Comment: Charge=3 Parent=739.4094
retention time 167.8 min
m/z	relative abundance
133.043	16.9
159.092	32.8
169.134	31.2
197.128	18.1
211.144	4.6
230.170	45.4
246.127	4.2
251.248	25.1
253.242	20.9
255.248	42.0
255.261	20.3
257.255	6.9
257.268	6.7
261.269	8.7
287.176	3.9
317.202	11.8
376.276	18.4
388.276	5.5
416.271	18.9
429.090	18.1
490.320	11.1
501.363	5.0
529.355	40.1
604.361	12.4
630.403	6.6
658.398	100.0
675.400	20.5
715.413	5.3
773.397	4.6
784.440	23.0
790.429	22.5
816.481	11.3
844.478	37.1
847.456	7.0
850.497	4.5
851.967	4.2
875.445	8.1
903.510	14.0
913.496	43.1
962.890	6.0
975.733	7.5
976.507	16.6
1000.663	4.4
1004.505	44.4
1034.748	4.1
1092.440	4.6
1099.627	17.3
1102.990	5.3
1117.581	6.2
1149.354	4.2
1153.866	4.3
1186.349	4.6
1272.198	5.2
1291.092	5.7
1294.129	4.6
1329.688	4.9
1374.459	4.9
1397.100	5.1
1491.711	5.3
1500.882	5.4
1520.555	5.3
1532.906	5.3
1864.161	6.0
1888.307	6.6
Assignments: 658.398: b4, 230.170: whole tag, 1004.505: b6, 529.355: b3, 844.478: b5, 159.092: immonium W, 169.134: int. PV-CO, 790.429: y5, 675.400: y4, 416.271: b2, 376.276: y1, 197.128: int. PV, 1099.627: y8, 133.043: immonium C(cam), 976.507: a6, 903.510: y6, 604.361: y3, 317.202: b1, 816.481: a5, 490.320: y2, 630.403: a4, 388.276: a2, 501.363: a3, 773.397: y5-NH3, 211.144: int. LP
Likeliest peptide: (tmt)-SVLEWC(cam)LPVIDANNK(tmt)
Est. probability: 99%
Modifications: a TMT 6/10/11-plex tag on the N-terminus, carbamidomethylation on C6 and a TMT 6/10/11-plex tag on K15
Molecular formula: C94[13C]8H164N22[15N]2O28S
Matched intensity: 61%
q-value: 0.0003
Protein: Coatomer subunit delta (A0A3Q2CR23)
Position in protein: 433-447
Precursor neutral mass: 2215.206 Da
Stretches of unproven order: P8-V9

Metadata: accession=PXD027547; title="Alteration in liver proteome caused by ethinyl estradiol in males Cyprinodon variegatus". The sample derives from Cyprinodon variegatus. The study asks how the synthetic estrogen ethinyl estradiol changes the liver proteome of adult male sheepshead minnow. Fish were exposed to 100 ng/L ethinyl estradiol or a DMSO solvent control for 7 days. Five pools per treatment, each of three fish, were labelled in one TMT10-plex set and split into 8 fractions. The sample: run type: fraction series; material: liver; sex: male; TMT mix: 5 ethinyl estradiol 100 ng/L pools and 5 solvent control (DMSO) pools; time: 7 days exposure. The proteins were cleaved with trypsin. The instrument in this experiment was LTQ Orbitrap Elite.